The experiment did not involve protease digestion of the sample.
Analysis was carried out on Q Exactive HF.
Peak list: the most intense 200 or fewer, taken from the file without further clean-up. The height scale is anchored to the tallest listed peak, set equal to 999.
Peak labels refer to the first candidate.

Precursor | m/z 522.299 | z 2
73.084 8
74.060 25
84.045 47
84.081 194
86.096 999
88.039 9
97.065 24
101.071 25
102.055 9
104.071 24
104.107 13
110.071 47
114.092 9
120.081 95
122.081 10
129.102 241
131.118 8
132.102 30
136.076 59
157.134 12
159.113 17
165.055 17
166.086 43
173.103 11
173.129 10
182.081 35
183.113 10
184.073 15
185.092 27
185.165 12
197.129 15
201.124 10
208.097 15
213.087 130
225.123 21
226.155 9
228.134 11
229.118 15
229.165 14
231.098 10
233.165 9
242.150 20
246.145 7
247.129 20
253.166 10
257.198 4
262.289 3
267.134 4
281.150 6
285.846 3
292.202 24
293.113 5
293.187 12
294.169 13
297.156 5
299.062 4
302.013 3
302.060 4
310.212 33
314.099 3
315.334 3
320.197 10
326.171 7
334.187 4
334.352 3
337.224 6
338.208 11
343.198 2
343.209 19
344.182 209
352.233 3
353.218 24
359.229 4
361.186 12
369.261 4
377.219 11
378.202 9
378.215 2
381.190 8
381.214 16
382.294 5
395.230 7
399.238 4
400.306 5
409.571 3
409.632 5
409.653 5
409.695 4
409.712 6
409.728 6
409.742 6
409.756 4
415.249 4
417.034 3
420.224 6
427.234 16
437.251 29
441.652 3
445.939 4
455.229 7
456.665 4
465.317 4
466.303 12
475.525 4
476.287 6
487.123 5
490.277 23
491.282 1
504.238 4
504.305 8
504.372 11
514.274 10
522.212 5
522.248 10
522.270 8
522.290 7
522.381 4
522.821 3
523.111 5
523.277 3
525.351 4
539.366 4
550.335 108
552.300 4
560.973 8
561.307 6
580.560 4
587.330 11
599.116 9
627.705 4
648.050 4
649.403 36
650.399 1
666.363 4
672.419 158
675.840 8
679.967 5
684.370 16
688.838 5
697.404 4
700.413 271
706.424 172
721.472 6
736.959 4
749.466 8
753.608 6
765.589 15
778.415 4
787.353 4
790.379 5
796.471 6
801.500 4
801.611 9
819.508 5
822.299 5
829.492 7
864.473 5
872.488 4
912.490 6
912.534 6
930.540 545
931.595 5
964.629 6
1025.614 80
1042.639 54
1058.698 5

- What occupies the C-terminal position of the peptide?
  Leucine or isoleucine (L/I)

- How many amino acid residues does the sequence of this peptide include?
  Its length is 9 residues.

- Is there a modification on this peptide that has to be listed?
  None to report.

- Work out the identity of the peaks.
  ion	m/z
y1	132.10
y2	247.13
y3	344.18
b3	343.21
b4	490.28
b5	587.33
b5^2	294.17
b6	700.41
b7^2	399.24
b8	912.49
y1-18	114.09
y2-18	229.12
y3-18	326.17
a2	159.11
a6	672.42
internal PD-28	185.09
internal PD	213.09
immonium L/I	86.10
immonium D	88.04
immonium F	120.08
b4 M+1	491.28

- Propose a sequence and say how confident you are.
  SVRFPIPDL (high, 99%)

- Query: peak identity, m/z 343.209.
  The ion at m/z 343.209 is b3, corresponding to the first 3 residues (SVR), charge 1+.

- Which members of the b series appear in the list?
  b3, b4, b5, b6, b7 and b8.

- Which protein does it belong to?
  Autophagy-related protein 2 homolog B (ATG2B, Q96BY7, Homo sapiens), residues 753 to 761.